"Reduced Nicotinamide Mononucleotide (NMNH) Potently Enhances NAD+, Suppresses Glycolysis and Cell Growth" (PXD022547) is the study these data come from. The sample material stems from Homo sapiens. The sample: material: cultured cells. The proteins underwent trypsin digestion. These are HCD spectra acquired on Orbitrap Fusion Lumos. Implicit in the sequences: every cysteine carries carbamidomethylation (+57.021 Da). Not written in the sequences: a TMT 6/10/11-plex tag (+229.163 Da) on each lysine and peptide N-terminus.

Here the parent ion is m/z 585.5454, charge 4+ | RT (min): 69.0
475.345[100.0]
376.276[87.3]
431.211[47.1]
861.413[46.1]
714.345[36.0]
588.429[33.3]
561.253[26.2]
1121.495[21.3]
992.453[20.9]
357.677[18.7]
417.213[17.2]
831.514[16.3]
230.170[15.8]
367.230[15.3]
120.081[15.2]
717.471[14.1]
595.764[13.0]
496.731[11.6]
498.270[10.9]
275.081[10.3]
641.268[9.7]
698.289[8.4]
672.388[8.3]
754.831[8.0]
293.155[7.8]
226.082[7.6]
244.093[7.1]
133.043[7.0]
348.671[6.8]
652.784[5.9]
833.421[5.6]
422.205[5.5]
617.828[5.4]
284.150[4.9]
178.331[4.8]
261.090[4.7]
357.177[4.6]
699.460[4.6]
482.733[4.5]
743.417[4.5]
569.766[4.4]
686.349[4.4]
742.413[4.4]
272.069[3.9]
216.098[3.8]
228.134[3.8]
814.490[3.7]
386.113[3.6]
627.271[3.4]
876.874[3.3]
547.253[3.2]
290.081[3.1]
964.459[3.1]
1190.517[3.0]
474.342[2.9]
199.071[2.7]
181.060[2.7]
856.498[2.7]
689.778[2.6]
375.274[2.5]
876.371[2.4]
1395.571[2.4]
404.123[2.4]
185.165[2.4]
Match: HMSEFMECNLNELVK (0.99)
Modified residues: only the fixed ones | Formula: C95[13C]8H165N23[15N]2O30S3 | Calculated monoisotopic mass: 2338.1525 Da | Error: -0.0 ppm | Matched intensity: 87% | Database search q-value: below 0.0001
Identified fragments:
Imm-F 120.081
Imm-C(cam) 133.043
int NE-CO 216.098
int NE-H2O 226.082
int NL 228.134
tag ion 230.170
int NE 244.093
int ME 261.090
int EC-H2O 272.069
int CN 275.081
b3-H2O++ 284.150
int EC 290.081
b3++ 293.155
b4-H2O++ 348.671
int LNE 357.177
b4++ 357.677
b1 367.230
y1 376.276
int ECN-H2O 386.113
int ECN 404.123
b5-H2O++ 422.205
b5++ 431.211
y2 475.345
b6++ 496.731
b2 498.270
b7++ 561.253
y3 588.429
b8++ 641.268
a4 686.349
b9-NH3++ 689.778
b9++ 698.289
y4-H2O 699.460
b4 714.345
y4 717.471
b10++ 754.831
y5-NH3 814.490
y5 831.514
a5 833.421
b5 861.413
b12++ 876.371
b12++ M+1 876.874
a6 964.459
b6 992.453
b7 1121.495
b9 1395.571